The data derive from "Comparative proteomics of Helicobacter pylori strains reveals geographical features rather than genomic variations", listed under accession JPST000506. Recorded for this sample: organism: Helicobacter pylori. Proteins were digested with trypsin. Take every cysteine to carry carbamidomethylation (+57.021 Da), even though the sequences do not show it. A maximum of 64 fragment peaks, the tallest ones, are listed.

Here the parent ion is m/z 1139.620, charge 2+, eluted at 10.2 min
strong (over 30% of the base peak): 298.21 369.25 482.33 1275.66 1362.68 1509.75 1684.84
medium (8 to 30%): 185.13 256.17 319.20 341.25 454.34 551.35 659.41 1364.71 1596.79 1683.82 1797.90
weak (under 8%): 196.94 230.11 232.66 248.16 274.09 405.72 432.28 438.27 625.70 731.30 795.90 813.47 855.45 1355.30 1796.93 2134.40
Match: IALAILSSFSPNEFENIIATK (confident)
Modifications: none; Formula: C105H168N24O32; Monoisotopic mass: 2277.2256 Da; Matched intensity: 84%; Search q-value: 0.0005; From protein: Holliday junction branch migration complex subunit RuvA (ruvA, Q9ZKW9); Position in protein: 84-104; Measured neutral mass: 2277.225 Da; Residues the ladder does not order: I1-A2, P11-E15, N16-I17, T20-K21
Annotated peaks: {"185.13": "b_2", "248.16": "y_2", "256.17": "int. ALA", "298.21": "b_3", "319.20": "y_3", "341.25": "a_4", "369.25": "b_4", "432.28": "y_4", "454.34": "a_5", "482.33": "b_5", "659.41": "y_6", "731.30": "int. PNEFEN", "1275.66": "y_11", "1362.68": "y_12", "1509.75": "y_13", "1596.79": "y_14", "1683.82": "y_15", "1684.84": "y_15 isotope"}